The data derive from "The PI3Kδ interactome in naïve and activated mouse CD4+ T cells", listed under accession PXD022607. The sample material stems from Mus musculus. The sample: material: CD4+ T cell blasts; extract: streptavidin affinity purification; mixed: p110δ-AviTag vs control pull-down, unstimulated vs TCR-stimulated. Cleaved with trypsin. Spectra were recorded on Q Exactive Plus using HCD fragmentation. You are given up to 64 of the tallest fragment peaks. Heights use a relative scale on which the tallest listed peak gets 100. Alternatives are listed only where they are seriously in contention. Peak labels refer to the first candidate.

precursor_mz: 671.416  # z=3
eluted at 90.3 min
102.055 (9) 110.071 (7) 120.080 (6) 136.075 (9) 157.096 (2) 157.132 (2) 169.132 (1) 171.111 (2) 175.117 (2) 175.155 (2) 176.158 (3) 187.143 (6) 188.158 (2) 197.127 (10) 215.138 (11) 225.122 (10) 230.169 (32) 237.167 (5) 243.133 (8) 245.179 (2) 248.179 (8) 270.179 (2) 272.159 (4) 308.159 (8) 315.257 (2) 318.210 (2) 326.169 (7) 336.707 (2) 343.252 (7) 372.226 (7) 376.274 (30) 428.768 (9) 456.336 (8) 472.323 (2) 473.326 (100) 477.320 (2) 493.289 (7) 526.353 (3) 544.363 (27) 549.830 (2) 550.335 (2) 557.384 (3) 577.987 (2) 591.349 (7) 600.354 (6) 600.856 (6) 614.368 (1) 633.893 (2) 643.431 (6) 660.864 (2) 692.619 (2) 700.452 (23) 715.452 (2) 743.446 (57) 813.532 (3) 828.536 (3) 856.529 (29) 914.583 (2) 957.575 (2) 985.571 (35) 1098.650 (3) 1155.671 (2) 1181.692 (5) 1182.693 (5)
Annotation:
y1: 376.274
y2: 473.326
y2++: 237.167
y3: 544.363
y4: 643.431
y5: 700.452
y6: 813.532
y7: 914.583
b1: 343.252
b2: 456.336
b3: 557.384
b5: 743.446
b6: 856.529
b7: 985.571
b8: 1098.650
y3-H2O: 526.353
b9-H2O: 1181.692
a1: 315.257
a5: 715.452
a6: 828.536
a7: 957.575
GV internal: 157.096
LG internal: 171.111
LT-CO internal: 187.143
LT-H2O internal: 197.127
LT internal: 215.138
LE-H2O internal: 225.122
LE internal: 243.133
LGV internal: 270.179
TLG internal: 272.159
imm(E): 102.055
tag ion: 230.169
b9-H2O 13C: 1182.693
Best hit: (+229.16)-LLTDALELTLGVAPK(+229.16) [99%]
Mods: a TMT 6/10/11-plex tag on the N-terminus and a TMT 6/10/11-plex tag on K15; Molecular formula: C87[13C]8H164N18[15N]2O26; Share of listed intensity explained: 79%; Cleavages seen: 13 of 14; Taxon: Mus musculus; Residues whose order the peaks leave open: D4-A5